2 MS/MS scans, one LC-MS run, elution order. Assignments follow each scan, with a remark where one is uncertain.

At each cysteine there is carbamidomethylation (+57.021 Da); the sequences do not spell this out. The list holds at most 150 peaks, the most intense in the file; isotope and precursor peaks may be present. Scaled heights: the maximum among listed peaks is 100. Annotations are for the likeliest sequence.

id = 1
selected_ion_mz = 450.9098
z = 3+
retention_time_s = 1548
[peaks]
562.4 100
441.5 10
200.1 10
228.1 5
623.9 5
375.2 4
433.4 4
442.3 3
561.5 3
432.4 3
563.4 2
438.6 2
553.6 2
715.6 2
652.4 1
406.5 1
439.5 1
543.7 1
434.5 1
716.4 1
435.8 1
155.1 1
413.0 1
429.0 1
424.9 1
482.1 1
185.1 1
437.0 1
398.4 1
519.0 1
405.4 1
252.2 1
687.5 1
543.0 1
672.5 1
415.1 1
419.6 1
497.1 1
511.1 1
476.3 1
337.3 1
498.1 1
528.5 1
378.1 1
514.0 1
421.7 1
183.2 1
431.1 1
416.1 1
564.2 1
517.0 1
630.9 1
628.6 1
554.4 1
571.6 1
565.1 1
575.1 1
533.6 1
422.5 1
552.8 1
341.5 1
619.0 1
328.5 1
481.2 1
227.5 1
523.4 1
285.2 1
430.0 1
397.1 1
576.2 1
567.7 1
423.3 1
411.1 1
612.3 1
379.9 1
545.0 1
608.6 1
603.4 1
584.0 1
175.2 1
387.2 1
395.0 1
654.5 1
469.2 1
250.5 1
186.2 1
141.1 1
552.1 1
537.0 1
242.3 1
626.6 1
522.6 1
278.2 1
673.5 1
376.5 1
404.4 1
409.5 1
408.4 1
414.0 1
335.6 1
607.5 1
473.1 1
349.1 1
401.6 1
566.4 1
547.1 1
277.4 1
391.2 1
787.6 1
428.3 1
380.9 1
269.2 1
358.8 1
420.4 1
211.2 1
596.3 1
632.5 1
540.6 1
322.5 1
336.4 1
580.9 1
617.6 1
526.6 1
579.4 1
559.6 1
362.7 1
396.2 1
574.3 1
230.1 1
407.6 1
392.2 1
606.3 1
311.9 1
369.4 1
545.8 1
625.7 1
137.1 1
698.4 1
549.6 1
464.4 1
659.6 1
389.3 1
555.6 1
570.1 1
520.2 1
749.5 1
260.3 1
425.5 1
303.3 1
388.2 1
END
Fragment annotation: no ion series assigned
Potential peptides: no confident match
Measured neutral mass: 1349.708 Da

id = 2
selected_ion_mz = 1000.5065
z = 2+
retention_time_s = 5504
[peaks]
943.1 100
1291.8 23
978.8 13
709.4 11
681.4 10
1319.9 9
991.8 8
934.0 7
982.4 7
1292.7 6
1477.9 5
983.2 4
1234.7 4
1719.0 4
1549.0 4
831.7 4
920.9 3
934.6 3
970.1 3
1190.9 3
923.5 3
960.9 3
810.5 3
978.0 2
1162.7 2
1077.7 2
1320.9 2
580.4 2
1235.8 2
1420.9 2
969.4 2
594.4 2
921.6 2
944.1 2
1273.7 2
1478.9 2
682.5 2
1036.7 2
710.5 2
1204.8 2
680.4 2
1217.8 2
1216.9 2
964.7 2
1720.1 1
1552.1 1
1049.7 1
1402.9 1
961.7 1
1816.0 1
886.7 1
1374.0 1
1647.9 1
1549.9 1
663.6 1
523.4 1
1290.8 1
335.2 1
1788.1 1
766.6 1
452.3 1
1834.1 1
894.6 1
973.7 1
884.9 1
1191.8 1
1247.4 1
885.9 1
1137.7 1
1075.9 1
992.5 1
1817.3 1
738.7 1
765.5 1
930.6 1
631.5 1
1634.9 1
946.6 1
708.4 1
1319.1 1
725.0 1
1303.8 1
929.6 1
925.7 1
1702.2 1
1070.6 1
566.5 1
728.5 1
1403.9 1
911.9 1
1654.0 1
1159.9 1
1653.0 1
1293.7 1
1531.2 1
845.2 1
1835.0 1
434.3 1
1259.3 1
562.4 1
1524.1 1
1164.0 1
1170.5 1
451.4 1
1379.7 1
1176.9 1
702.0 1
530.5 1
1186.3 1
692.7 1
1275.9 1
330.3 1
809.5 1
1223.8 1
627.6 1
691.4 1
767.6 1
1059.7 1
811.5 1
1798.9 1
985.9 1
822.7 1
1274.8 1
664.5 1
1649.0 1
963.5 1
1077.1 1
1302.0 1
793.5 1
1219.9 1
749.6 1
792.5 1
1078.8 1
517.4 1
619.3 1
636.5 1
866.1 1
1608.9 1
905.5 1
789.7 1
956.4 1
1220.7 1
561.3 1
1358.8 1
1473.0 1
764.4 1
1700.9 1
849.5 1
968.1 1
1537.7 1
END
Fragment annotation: no ion series assigned
Potential peptides: no reliable match
Measured neutral mass: 1998.998 Da

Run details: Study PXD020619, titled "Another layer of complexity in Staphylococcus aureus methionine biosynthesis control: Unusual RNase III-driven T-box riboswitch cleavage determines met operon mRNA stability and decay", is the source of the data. The sample was sourced from Staphylococcus aureus subsp. aureus str. Newman. The peptides result from digestion with trypsin. Acquired with CID fragmentation. Fragment tolerance: 0.5 m/z.